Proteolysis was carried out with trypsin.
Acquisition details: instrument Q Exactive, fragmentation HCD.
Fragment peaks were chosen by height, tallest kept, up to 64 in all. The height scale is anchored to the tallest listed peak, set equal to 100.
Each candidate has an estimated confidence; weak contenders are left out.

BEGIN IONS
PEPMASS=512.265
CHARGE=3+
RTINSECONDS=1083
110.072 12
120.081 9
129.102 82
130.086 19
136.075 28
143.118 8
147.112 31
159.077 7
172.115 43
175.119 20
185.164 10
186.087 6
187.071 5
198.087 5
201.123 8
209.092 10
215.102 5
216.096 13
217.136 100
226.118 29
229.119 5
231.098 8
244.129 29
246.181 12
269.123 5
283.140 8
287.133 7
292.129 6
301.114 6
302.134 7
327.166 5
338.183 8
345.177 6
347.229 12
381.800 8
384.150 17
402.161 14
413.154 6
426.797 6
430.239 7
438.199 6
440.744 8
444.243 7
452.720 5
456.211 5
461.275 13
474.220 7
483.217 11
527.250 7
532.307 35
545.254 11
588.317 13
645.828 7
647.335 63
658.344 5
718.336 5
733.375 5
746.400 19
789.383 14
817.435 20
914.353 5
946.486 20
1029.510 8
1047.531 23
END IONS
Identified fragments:
129.10,y1-H2O+
130.09,y1-NH3+
147.11,y1+
159.08,internal-DA-CO
186.09,internal-AN
187.07,internal-DA
198.09,internal-NT-H2O
201.12,internal-TV
215.10,internal-VD
216.10,internal-NT
217.14,a2+
229.12,internal-ID
231.10,internal-TE
244.13,internal-DK
246.18,y2+
269.12,internal-ANT-H2O
287.13,internal-ANT
301.11,internal-DAN
302.13,internal-TEA
327.17,internal-DKT-H2O
345.18,internal-DKT
347.23,y3+
402.16,internal-DANT
444.24,y4-NH3+
461.28,y4+
474.22,internal-DKTE
532.31,y5+
588.32,y11++
645.83,y12++
647.34,y6+
718.34,b6+
746.40,y7+
789.38,b7+
817.44,y8+
946.49,y9+
1029.51,y10-H2O+
1047.53,y10+
Best hit: MIDKTEAVDANTVK
Match confidence: secure
Not ruled out: -
Molecular formula: C64H111N17O24S | Monoisotopic mass: 1533.7709 Da | Cleavages seen: 12 of 13 | Measured neutral mass: 1533.773 Da | Residues the ladder does not order: M1-I2